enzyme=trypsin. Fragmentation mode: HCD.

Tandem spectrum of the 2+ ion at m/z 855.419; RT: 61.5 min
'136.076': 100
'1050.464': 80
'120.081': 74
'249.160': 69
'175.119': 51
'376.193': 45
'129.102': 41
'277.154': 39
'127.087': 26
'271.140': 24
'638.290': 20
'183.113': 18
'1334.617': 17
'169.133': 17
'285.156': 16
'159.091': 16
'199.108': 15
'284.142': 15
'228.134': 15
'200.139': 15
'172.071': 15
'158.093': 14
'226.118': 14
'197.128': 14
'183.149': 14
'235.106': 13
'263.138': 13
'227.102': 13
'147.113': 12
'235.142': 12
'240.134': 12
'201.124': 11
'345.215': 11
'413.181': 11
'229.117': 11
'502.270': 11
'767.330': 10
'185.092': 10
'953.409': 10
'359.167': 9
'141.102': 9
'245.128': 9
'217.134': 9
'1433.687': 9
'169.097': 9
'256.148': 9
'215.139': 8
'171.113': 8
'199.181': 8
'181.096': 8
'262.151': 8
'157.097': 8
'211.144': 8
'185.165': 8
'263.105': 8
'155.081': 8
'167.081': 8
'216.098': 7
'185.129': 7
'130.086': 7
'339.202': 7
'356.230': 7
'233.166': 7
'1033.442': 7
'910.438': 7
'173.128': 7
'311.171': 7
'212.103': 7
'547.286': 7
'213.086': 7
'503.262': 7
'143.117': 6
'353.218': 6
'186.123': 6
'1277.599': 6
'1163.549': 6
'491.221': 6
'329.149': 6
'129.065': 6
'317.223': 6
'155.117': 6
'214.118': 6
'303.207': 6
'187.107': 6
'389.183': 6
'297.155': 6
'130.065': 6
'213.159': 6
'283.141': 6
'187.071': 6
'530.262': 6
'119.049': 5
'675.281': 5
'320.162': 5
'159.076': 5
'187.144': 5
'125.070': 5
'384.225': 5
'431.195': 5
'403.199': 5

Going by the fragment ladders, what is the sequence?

Precursor at m/z 855.419 and 2+, hence neutral mass 1708.823 Da.

Reading from the C-terminal end, the y series starts at water plus a proton (19.018):
y1 175.119: +156.101 = R
y2 262.151: +87.032 = S
y3 376.193: +114.042 = N
y4 491.221: +115.028 = D
y5 638.290: +147.069 = F
y6 767.330: +129.040 = E
y7 953.409: +186.079 = W
y8 1050.464: +97.055 = P
y9 1163.549: +113.085 = L/I
y10 1277.599: +114.050 = N
y(n) 1433.687: +156.088 = tentatively R, or G + V, order unknown
Final y -> MH+: 276.14 = tentatively L/I + Y, order unknown

b fragments, read from the N-terminus, starting with one proton (1.007):
b2 277.154: +276.147 = tentatively L/I + Y, order unknown
b(n) 547.286: +270.132 = tentatively N + R, order unknown

Result: <gap 276.147><gap 156.088>NLPWEFDNSR, incomplete where a mass is shown. Read L as L or I.

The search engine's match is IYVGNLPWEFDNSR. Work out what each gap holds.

IY accounts for the 276.147 gap (calc. 276.147).
VG accounts for the 156.088 gap (calc. 156.090).
Whole peptide: calculated 1708.821 Da, measured 1708.823.

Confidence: almost certain, 99%
Peak annotations:
120.08: imm. F
129.10: int VG-CO
136.08: imm. Y
157.10: int VG
158.09: y1-NH3
159.09: imm. W
172.07: int GN
175.12: y1
183.15: int LP-CO
200.14: int NL-CO
211.14: int LP
228.13: int NL
235.11: int FD-CO
235.14: int YV-CO
245.13: y2-NH3
249.16: a2
262.15: y2
263.11: int FD
263.14: int YV
271.14: int VGN
277.15: b2
284.14: int PW
285.16: int GNL
320.16: int YVG
359.17: y3-NH3
376.19: y3
384.23: int VGNL
413.18: int PWE
491.22: y4
530.26: b5-NH3
547.29: b5
638.29: y5
675.28: int PWEFD
767.33: y6
953.41: y7
1033.44: y8-NH3
1050.46: y8
1163.55: y9
1277.60: y10
1433.69: y12